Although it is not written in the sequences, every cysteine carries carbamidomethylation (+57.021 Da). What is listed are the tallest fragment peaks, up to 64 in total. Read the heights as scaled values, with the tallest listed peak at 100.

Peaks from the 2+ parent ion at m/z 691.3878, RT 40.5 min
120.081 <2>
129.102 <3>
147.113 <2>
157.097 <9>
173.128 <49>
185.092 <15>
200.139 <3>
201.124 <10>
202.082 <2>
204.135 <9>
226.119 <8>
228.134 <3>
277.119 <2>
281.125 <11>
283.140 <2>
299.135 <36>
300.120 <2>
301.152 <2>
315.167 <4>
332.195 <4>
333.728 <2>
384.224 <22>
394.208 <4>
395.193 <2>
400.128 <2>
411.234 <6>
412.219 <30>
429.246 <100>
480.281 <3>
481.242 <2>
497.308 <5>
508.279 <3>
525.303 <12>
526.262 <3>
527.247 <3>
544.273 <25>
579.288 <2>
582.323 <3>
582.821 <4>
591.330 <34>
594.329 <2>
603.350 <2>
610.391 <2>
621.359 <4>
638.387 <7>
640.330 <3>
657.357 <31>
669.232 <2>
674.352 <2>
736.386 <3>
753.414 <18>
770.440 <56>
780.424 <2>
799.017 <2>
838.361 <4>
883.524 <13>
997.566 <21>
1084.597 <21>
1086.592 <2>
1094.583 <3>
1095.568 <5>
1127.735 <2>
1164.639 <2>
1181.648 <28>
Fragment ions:
  147.113 y_1 +K
  204.135 y_2 +G
  332.195 y_3 +Q
  429.246 y_4 +P
  544.273 y_5 +D
  657.357 y_6 +L
  770.440 y_7 +L
  883.524 y_8 +I
  997.566 y_9 +N
  1084.597 y_10 +S
  1181.648 y_11 +P
  591.330 y_11++
  201.124 b_2 +SI
  129.102 y_1-H2O
  315.167 y_3-NH3
  411.234 y_4-H2O
  412.219 y_4-NH3
  526.262 y_5-H2O
  527.247 y_5-NH3
  640.330 y_6-NH3
  753.414 y_7-NH3
  582.323 y_11-H2O++
  582.821 y_11-NH3++
  481.242 b_5-H2O
  594.329 b_6-H2O
  173.128 a_2
  157.097 internal-PS-CO
  185.092 internal-PS
  200.139 internal-NI-CO
  202.082 internal-SN
  226.119 internal-PQ
  228.134 internal-NI
  281.125 internal-PSN-H2O
  283.140 internal-PQG
  299.135 internal-PSN
  525.303 internal-PSNIL
  638.387 internal-PSNILL
Peptide: SIPSNILLDPQGK
Probability: 0.99
Molecular formula: C61H104N16O20 | Error: -0.2 ppm | Explained intensity: 87% | Neutral mass: 1380.761 Da | Order not shown by the fragments: S1-I2

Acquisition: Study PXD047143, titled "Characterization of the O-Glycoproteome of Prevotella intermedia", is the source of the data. The sample was sourced from Prevotella intermedia ATCC 25611 = DSM 20706. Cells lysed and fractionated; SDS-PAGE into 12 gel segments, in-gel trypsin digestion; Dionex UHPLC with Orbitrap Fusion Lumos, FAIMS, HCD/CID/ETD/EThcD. Sample conditions: strain: ATCC 25611. Cleaved with trypsin. Data acquired on Orbitrap Fusion Lumos.